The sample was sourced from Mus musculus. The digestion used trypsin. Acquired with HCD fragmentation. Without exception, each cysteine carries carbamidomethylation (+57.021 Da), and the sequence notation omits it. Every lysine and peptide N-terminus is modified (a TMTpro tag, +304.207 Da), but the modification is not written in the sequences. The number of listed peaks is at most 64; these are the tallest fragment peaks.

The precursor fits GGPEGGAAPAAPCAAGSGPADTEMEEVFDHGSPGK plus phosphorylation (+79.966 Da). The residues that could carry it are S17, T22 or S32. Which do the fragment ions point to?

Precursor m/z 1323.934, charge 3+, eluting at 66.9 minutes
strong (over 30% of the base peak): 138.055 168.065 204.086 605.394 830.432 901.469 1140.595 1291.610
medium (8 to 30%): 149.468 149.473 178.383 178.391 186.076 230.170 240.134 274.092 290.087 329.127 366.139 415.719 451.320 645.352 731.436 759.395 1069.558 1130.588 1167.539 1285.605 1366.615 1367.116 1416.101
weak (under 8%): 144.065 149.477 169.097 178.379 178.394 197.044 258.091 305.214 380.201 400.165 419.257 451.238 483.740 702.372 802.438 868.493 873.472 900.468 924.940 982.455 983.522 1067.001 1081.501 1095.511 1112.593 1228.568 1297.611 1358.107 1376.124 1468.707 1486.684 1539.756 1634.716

Result: site S32, GGPEGGAAPAAPCAAGSGPADTEMEEVFDHGS[Phospho]PGK. Evidence: y6^2 at 483.740, y7 at 1081.501 and y8 at 1228.568. Fits S32. Does not fit T22. S32 accounts for y6^2 at 483.740, y7 at 1081.501 and y8 at 1228.568, which S17 cannot do.

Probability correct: 0.99
Annotation: 169.097 is int AP, 240.134 is int AAP, 258.091 is int PC, 305.214 is intact tag, 329.127 is int APC, 400.165 is int FDH, 419.257 is b2, 451.320 is y1, 483.740 is y6^2, 605.394 is y3, 645.352 is b4, 702.372 is b5, 731.436 is y5-H3PO4, 759.395 is b6, 802.438 is a7, 830.432 is b7, 868.493 is y6-H3PO4, 873.472 is a8, 901.469 is b8, 924.940 is y14-H3PO4^2, 982.455 is y15-H3PO4^2, 983.522 is y7-H3PO4, 1069.558 is b10, 1081.501 is y7, 1112.593 is a11, 1130.588 is y8-H3PO4, 1140.595 is b11, 1228.568 is y8, 1366.615 is y24-H3PO4^2, 1367.116 is y24-H3PO4^2 iso1, 1468.707 is b14, 1539.756 is b15, 1634.716 is y30^2